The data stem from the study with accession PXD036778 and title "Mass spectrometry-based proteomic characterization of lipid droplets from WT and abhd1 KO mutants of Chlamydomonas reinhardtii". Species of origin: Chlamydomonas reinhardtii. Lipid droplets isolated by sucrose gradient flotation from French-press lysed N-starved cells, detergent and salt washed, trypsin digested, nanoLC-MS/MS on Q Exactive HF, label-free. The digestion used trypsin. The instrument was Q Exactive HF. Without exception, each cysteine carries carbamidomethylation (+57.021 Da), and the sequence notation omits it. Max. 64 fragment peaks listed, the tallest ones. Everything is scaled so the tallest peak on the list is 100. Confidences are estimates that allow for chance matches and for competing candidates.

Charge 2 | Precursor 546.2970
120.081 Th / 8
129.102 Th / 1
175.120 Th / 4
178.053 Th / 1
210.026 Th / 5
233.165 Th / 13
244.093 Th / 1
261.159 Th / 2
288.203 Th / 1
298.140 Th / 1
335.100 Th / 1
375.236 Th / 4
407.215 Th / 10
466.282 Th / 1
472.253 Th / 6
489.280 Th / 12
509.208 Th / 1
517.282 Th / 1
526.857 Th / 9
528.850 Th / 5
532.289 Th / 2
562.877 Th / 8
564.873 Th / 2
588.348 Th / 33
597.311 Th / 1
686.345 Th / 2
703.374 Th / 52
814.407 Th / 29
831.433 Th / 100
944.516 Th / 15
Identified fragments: 175.120: y1+ +R, 288.203: y2+ +L, 375.236: y3+ +S, 489.280: y4+ +N, 588.348: y5+ +V, 703.374: y6+ +D, 831.433: y7+ +Q, 944.516: y8+ +L, 261.159: b2+ +FL, 472.253: y4-NH3+, 686.345: y6-NH3+, 814.407: y7-NH3+, 407.215: y7-H2O++, 233.165: a2+, 244.093: int QD, 120.081: imm(F)
Top hit: FLQDVNSLR (confidence 99%)
Modified residues: none
Elemental formula: C48H78N14O15
Precursor error: +2.1 ppm
Share of listed intensity explained: 88%
Cleavages seen: 8 of 8
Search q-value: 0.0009
Organism: Chlamydomonas reinhardtii
Precursor neutral mass: 1090.579 Da
Stretches of unproven order: none